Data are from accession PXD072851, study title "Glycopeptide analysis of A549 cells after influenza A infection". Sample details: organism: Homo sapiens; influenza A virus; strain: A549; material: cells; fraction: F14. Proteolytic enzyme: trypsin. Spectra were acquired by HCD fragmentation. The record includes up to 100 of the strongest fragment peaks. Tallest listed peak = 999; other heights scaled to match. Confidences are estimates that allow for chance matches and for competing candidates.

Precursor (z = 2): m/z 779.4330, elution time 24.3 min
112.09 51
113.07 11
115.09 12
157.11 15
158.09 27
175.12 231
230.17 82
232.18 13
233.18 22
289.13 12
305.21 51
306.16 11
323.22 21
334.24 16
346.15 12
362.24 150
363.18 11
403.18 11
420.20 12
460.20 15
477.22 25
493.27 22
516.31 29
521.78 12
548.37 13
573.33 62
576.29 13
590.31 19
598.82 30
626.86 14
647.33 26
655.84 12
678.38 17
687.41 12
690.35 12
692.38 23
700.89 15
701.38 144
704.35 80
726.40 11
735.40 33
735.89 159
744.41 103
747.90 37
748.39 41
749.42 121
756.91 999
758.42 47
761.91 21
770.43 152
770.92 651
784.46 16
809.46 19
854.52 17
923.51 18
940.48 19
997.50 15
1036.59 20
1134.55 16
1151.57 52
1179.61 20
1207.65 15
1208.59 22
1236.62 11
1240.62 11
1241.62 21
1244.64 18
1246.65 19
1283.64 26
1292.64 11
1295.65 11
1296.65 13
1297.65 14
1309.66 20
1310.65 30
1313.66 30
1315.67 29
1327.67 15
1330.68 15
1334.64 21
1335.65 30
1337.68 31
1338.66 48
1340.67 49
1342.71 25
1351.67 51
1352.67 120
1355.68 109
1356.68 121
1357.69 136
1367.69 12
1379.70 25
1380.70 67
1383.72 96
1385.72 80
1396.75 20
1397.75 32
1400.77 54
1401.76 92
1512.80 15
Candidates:
* (tmtpro)-GPGGPR(me2)GGLGGGMR (high)
Modifications: a TMTpro tag on the N-terminus and dimethylation on R6; Monoisotopic mass: 1556.8530 Da; Protein match: Ras GTPase-activating protein-binding protein 1 (G3BP1, Q13283); Protein positions: 430-443; Order not shown by the fragments: P2-G3, P5-R6
Assignments: 112.09 -> R-NH3 immonium; 157.11 -> y(1)-H2O; 158.09 -> y(1)-NH3; 175.12 -> y(1); 289.13 -> y(2)-NH3; 305.21 -> intact tag; 306.16 -> y(2); 334.24 -> a(1); 346.15 -> y(3)-NH3; 362.24 -> b(1); 363.18 -> y(3); 403.18 -> y(4)-NH3; 420.20 -> y(4); 460.20 -> y(5)-NH3; 477.22 -> y(5); 493.27 -> y(10)++; 516.31 -> b(3); 521.78 -> y(11)++; 573.33 -> b(4); 590.31 -> y(6); 598.82 -> y(13)++; 626.86 -> b(12)++; 647.33 -> y(7); 692.38 -> b(13)++; 704.35 -> y(8); 770.43 -> precursor-H2O++; 770.92 -> precursor-NH3++; 854.52 -> b(6); 1179.61 -> y(13)-NH3